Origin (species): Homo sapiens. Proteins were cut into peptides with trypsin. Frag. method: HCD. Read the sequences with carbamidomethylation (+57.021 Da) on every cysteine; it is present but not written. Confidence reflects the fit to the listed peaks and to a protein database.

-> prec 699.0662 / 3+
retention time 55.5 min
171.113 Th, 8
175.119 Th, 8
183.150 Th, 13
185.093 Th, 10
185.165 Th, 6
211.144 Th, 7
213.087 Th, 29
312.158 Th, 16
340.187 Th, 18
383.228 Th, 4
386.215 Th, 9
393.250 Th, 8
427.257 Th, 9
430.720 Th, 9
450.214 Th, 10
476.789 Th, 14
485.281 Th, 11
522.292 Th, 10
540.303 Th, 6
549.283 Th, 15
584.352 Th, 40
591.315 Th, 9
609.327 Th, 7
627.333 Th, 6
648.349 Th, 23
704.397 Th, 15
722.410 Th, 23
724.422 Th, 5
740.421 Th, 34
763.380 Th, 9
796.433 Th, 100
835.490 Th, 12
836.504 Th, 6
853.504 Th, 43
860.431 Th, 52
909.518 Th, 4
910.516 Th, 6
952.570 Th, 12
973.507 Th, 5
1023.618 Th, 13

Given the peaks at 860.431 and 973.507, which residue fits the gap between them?
The gap comes to 113.076. The residue that fits is leucine or isoleucine (L/I), residue mass 113.084.

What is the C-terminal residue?
R, arginine.

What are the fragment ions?
175.119 (y_1+), 450.214 (y_3+), 549.283 (y_4+), 648.349 (y_5+), 763.380 (y_6+), 860.431 (y_7+), 430.720 (y_7++), 973.507 (y_8+), 211.144 (b_2+), 340.187 (b_3+), 540.303 (b_5+), 627.333 (b_6+), 740.421 (b_7+), 853.504 (b_8+), 952.570 (b_9+), 1023.618 (b_10+), 386.215 (y_3-CH4SO+), 485.281 (y_4-CH4SO+), 584.352 (y_5-CH4SO+), 796.433 (y_7-CH4SO+), 909.518 (y_8-CH4SO+), 522.292 (b_5-H2O+), 609.327 (b_6-H2O+), 722.410 (b_7-H2O+), 835.490 (b_8-H2O+), 183.150 (a_2+), 171.113 (internal VA), 185.093 (internal PD-CO), 213.087 (internal PD), 312.158 (internal PDV)

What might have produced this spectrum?
1. PIESLSLIVAVIPDVVQM[Oxidation]R: 99%

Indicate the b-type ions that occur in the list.
b2, b3, b5, b6, b7, b8, b9 and b10.

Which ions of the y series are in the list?
y1, y3, y4, y5, y6, y7 and y8.

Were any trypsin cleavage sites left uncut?
Missed cleavages: none.

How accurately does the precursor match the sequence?
Theoretical m/z 699.0659; mass error +0.4 ppm.